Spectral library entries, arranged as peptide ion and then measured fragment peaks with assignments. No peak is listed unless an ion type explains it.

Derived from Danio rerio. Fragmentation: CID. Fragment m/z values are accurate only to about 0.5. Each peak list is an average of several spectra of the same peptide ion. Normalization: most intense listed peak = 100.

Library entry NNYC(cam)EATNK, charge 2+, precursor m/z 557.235
• 885.2 : 100 <y7>
• 722.2 : 74 <y6>
• 433.2 : 45 <y4>
• 548.0 : 25 <parent-H2O^2>
• 391.8 : 23 <b3>
• 228.8 : 22 <b2>
• 836.2 : 19 <b7-NH3>
• 362.2 : 18 <y3>
• 374.0 : 17 <b3-H2O>
• 735.2 : 16 <b6-NH3>
• 724.2 : 15 <a6>
• 562.2 : 14 <y5>
• 681.2 : 10 <b5>
Chance of being right: 0.99

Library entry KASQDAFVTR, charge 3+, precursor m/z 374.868
• 522.4 : 100 <y4>
• 276.0 : 66 <y2>
• 261.6 : 57 <y4^2>
• 601.2 : 57 <b6>
• 301.2 : 46 <b6^2>
• 530.2 : 45 <b5>
• 523.4 : 38 <y4+i>
• 287.0 : 36 <b3>
• 424.0 : 32 <b8^2>
• 175.0 : 30 <y1>
• 602.2 : 19 <b6+i>
• 531.2 : 15 <b5+i>
• 748.4 : 15 <b7>
• 415.2 : 15 <b4>
• 158.0 : 10 <y1-NH3>
• 200.0 : 10 <b2>
• 120.0 : 10 <imm F>
• 265.6 : 9 <b5^2>
• 270.0 : 8 <b3-NH3>
• 354.8 : 7 <y6^2>
Chance of being right: 0.99